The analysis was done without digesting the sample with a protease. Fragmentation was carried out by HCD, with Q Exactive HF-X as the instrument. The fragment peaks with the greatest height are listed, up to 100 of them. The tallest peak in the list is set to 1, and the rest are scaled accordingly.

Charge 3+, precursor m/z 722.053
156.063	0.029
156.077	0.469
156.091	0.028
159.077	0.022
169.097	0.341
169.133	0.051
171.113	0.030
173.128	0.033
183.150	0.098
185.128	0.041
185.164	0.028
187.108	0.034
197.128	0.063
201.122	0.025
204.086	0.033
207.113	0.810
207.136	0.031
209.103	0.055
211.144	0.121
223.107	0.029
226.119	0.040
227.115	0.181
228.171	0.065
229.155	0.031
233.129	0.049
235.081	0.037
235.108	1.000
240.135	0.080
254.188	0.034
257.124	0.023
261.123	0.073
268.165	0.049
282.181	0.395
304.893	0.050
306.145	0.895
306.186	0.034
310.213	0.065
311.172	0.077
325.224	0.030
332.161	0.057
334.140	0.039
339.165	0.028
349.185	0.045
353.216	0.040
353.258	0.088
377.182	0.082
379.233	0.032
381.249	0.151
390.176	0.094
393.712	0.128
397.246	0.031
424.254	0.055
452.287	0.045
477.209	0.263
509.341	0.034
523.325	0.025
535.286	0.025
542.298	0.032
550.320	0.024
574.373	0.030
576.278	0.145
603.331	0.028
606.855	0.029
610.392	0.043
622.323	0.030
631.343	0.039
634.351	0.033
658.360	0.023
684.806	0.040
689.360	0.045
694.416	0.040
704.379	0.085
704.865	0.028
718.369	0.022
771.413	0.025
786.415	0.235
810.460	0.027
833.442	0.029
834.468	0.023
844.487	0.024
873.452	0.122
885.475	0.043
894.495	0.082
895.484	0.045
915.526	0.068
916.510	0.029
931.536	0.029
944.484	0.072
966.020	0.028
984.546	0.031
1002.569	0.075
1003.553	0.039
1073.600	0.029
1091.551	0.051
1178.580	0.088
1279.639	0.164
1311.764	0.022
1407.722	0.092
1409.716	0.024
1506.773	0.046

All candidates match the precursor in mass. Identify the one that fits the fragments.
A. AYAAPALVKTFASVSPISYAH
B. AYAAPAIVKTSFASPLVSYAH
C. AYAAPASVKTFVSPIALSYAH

B - AYAAPAIVKTSFASPLVSYAH.

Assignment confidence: 99%
Peak annotations:
y1+: 156.08
int. AS: 159.08
int. AP: 169.10
int. PL-CO: 183.15
int. AI: 185.13
int. VS: 187.11
a2+: 207.11
y2-H2O+: 209.10
int. PL: 211.14
y2+: 227.12
int. VK: 228.17
b2+: 235.11
int. AAP: 240.14
int. PAI: 282.18
b3+: 306.15
int. PLV: 310.21
int. AAPA: 311.17
a4+: 349.19
int. APAI: 353.22
b4+: 377.18
int. PAIV: 381.25
y3+: 390.18
y7++: 393.71
int. SPLV: 397.25
y4+: 477.21
int. PAIVK: 509.34
y5+: 576.28
int. PAIVKT: 610.39
int. PLVSYA: 631.34
b7+: 658.36
y6+: 689.36
y7+: 786.42
b17++: 844.49
y8+: 873.45
y17-H2O++: 885.48
y17++: 894.50
y9+: 944.48
b11+: 1073.60
y10+: 1091.55
y11+: 1178.58
y12+: 1279.64
y13+: 1407.72